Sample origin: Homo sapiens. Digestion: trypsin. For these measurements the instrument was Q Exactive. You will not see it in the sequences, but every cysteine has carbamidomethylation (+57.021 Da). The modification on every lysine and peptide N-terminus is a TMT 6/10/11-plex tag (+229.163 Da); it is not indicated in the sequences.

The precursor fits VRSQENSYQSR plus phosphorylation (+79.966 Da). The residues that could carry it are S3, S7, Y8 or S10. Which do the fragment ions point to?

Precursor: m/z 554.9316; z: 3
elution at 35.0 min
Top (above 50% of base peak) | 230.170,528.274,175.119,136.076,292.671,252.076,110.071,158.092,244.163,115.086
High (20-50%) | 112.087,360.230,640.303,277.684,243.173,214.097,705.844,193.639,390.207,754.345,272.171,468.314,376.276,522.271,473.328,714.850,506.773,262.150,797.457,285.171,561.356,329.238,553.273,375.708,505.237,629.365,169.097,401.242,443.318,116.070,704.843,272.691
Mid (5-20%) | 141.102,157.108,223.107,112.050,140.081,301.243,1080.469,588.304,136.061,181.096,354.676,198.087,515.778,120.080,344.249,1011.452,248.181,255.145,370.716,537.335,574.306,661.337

The answer is S3, corresponding to VRS(ph)QENSYQSR. The assignment to S3 agrees with y5 at 640.303, y6 at 754.345 and y8 at 1011.452, while the assignment to S7 does not. S3, not Y8, is consistent with y4 at 553.273, y5 at 640.303 and y6 at 754.345. Checked against y3 at 390.207, y5 at 640.303 and y6 at 754.345: S3 fits, no fit for S10.

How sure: high
Peak identities:
112.087 R-NH3 immonium
136.076 Y immonium
157.108 y1-H2O
158.092 y1-NH3
175.119 y1
230.170 intact tag
243.173 b2++
262.150 y2
277.684 b3-H3PO4++
301.243 a1
329.238 b1
390.207 y3
468.314 b2-NH3
506.773 b7-H3PO4++
522.271 precursor-H3PO4+++
553.273 y4
588.304 b8-H3PO4++
640.303 y5
754.345 y6
1011.452 y8
1080.469 y9-H3PO4